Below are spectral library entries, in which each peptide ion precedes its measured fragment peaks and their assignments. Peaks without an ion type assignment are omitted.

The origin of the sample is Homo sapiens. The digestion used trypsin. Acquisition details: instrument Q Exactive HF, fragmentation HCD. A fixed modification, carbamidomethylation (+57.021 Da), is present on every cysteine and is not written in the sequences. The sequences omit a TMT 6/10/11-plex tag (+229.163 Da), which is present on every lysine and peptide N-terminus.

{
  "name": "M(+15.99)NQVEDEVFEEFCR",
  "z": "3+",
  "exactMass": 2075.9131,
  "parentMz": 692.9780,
  "mz": [120.081, 175.119, 230.170, 318.123, 377.205, 482.218, 555.309, 611.260, 619.307, 654.377, 718.375, 740.302, 887.371, 898.446, 962.445, 1027.489, 1091.486],
  "intensity": [100, 40, 26, 22, 17, 33, 30, 36, 57, 19, 28, 33, 58, 34, 26, 23, 17],
  "annotation": ["Imm-F", "y1", "intact tag", "y2-NH3", "b1", "y3", "b3-CH4SO", "y4", "b3", "b4-CH4SO", "b4", "y5", "y6", "b6-CH4SO", "b6", "b7-CH4SO", "b7"]
}
Assignment confidence: secure, 99%

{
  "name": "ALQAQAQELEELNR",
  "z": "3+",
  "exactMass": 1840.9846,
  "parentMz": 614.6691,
  "mz": [158.092, 175.119, 230.170, 301.207, 372.176, 402.246, 414.291, 531.290, 542.350, 660.332, 741.446, 902.455],
  "intensity": [19, 37, 100, 33, 16, 16, 46, 24, 98, 22, 28, 24],
  "annotation": ["y1-NH3", "y1", "intact tag", "b1", "int(ELE)", "y3", "b2", "y4", "b3", "y5", "b5", "y7"]
}
Assignment confidence: secure, 99%

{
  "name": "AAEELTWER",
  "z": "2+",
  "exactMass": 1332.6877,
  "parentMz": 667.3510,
  "mz": [112.087, 158.092, 159.092, 175.119, 230.170, 273.212, 301.206, 372.243, 501.287, 602.335, 630.329, 704.372, 743.413, 826.451, 844.461, 1033.493],
  "intensity": [11, 20, 51, 84, 100, 16, 17, 11, 23, 15, 51, 17, 34, 16, 19, 12],
  "annotation": ["Imm-R-NH3", "y1-NH3", "Imm-W", "y1", "intact tag", "a1", "b1", "b2", "b3", "a4", "b4", "y5", "b5", "b6-H2O", "b6", "y8"]
}
Assignment confidence: secure, 99%